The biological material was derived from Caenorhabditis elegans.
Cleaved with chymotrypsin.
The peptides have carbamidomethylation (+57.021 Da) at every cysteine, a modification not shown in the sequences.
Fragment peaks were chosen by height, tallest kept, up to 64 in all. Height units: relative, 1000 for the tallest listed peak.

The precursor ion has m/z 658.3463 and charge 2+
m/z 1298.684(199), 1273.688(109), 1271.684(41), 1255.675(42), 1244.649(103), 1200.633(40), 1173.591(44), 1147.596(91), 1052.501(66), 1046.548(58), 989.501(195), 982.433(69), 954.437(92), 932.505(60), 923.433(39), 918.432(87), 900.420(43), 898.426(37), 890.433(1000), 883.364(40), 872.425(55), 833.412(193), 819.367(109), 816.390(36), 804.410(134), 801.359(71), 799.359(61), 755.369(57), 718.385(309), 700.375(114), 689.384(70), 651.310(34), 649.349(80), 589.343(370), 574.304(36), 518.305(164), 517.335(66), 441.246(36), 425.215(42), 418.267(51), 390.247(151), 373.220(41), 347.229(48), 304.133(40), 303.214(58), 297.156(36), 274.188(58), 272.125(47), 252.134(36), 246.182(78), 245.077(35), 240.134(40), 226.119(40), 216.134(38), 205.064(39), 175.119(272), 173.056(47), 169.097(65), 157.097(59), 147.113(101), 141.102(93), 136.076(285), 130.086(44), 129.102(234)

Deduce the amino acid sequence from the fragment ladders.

Neutral precursor mass: 1314.678 Da, from m/z 658.3463 at charge 2+.

Here is the y series, read from the C-terminus and starting from water plus a proton (19.018):
y1 147.113: +128.095 = K
y2 246.182: +99.069 = V
y3 347.229: +101.047 = T
y4 418.267: +71.038 = A
y5 517.335: +99.068 = V
y7 689.384: +172.049 = possibly D + G
y8 804.410: +115.026 = D
y9 932.505: +128.095 = K
y10 1046.548: +114.043 = N
y11 1147.596: +101.048 = T
y12 1244.649: +97.053 = P
Spacing between the final y ion and MH+: 71.04 = A

Reading the b ions from the N-terminus, with a proton (1.007) as the start:
b2 169.097: +168.090 = possibly A + P
b(n) 799.359: +630.262 = a gap that this step does not resolve
b(n) 898.426: +99.067 = V

Result: APTNKD[172.049 Da]VATVK, incomplete where a mass is shown.

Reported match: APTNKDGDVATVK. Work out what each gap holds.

Gap 172.049 -> GD (172.048)
Total: 1314.678 Da calculated, 1314.678 Da from the precursor.

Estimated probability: 99%
Assigned peaks: 147.113 = y1 +K; 246.182 = y2 +V; 347.229 = y3 +T; 418.267 = y4 +A; 517.335 = y5 +V; 689.384 = y7 +GD; 804.410 = y8 +D; 932.505 = y9 +K; 1046.548 = y10 +N; 1147.596 = y11 +T; 574.304 = y11++; 1244.649 = y12 +P; 169.097 = b2 +AP; 799.359 = b8; 898.426 = b9 +V; 129.102 = y1-H2O; 130.086 = y1-NH3; 252.134 = b3-H2O; 1052.501 = b11-H2O; 141.102 = a2; 272.125 = internal GDV; 441.246 = internal PTNK